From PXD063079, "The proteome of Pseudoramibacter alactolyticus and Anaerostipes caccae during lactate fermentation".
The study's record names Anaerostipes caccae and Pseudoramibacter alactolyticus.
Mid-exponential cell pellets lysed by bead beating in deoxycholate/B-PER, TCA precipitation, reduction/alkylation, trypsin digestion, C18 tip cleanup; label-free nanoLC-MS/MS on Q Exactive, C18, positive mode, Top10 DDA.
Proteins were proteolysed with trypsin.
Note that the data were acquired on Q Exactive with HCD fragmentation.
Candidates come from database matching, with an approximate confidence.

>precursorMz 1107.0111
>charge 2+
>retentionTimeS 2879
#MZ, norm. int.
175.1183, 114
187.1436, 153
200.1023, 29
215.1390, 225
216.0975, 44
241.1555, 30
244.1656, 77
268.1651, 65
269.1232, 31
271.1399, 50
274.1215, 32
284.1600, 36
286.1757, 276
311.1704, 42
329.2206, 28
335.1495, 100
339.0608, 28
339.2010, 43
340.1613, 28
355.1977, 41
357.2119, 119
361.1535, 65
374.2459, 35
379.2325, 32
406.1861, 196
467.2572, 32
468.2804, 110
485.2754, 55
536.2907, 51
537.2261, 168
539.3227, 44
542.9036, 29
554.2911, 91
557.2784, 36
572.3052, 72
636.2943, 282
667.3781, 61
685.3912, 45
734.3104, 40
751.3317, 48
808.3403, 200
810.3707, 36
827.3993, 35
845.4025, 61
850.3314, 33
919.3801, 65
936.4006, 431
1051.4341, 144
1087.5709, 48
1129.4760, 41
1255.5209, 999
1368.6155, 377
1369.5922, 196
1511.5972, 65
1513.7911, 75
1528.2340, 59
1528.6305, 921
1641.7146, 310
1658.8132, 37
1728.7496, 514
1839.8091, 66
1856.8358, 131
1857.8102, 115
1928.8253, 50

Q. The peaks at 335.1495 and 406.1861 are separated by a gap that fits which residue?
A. gap=71.0366; residue=alanine (A); residue mass=71.0371

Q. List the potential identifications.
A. TLAAQSLC[Carbamidomethyl]IFGDQGDVMAC[Carbamidomethyl]R
Reliability: 0.99
Alternatives: nothing close

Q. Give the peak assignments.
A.
* 1255.5209 = y11
* 1528.6305 = y13
* 1728.7496 = y15
* 936.4006 = y8
* 1368.6155 = y12
* 1641.7146 = y14
* 636.2943 = y5
* 286.1757 = b3
* 215.1390 = b2
* 808.3403 = y7
* 406.1861 = y3
* 537.2261 = y4
* 187.1436 = a2
* 1051.4341 = y9
* 357.2119 = b4
* 175.1183 = y1
* 335.1495 = y2
* 554.2911 = b6-H2O
* 572.3052 = b6
* 268.1651 = b3-H2O
* 1511.5972 = y13-NH3
* 919.3801 = y8-NH3
* 361.1535 = int. SLC[Carbamidomethyl]
* 667.3781 = b7-H2O
* 485.2754 = b5
* 271.1399 = int. AAQ
* 1087.5709 = b10-H2O
* 751.3317 = y6
* 685.3912 = b7
* 216.0975 = int. QS
* 339.2010 = b4-H2O
* 827.3993 = b8-H2O
* 274.1215 = int. LC[Carbamidomethyl]
* 467.2572 = b5-H2O
* 200.1023 = int. AQ
* 329.2206 = a4

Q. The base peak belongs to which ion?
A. You are looking at y11 at m/z 1255.5209, which corresponds to the last 11 residues (FGDQGDVMACR), charge 1+.